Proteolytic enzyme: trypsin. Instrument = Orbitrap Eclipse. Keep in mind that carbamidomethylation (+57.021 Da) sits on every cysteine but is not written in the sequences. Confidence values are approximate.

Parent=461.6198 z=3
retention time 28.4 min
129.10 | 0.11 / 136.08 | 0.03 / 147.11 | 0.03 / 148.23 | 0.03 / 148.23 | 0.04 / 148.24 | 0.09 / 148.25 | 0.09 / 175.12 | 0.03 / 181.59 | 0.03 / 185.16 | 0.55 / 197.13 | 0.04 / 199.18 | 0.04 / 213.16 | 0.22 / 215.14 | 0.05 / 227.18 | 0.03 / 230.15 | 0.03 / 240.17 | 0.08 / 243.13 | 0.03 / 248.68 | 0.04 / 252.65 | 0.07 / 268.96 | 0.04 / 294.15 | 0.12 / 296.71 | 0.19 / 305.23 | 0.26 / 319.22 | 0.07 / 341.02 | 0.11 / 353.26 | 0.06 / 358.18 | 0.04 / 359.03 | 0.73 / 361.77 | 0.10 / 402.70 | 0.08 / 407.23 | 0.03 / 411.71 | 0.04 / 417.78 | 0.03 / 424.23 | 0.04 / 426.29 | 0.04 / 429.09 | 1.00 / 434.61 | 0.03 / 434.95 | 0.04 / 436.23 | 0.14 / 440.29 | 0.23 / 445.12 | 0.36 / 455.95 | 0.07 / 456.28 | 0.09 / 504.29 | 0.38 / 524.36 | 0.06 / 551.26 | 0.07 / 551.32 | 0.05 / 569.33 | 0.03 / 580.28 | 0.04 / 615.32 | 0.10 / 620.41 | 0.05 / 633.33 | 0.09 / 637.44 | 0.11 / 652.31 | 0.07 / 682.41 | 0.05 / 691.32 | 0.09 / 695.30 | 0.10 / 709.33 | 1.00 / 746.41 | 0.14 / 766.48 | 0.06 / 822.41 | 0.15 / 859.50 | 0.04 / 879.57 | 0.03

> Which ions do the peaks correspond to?
y(1)-H2O+: 129.10
y(1)+: 147.11
y(2)-CH4SO+: 230.15
y(4)++: 252.65
y(2)+: 294.15
b(6)++: 319.22
y(3)+: 407.23
b(8)++: 440.29
parent-NH3+++: 455.95
parent-NH3+++ iso1: 456.28
y(4)+: 504.29
b(5)+: 524.36
y(5)-CH4SO+: 569.33
y(5)-H2O+: 615.32
b(6)-NH3+: 620.41
y(5)+: 633.33
b(6)+: 637.44
y(6)-CH4SO+: 682.41
y(6)+: 746.41
y(7)+: 859.50
b(8)+: 879.57

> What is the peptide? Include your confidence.
* KAKPVLLEPIM[+15.9949]K (confidence 99%)

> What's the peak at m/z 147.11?
m/z 147.11 represents y(1)+, namely the last residue (K), charge 1+.

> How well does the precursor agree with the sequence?
The m/z should be 461.6195 in theory, so the error is +0.6 ppm.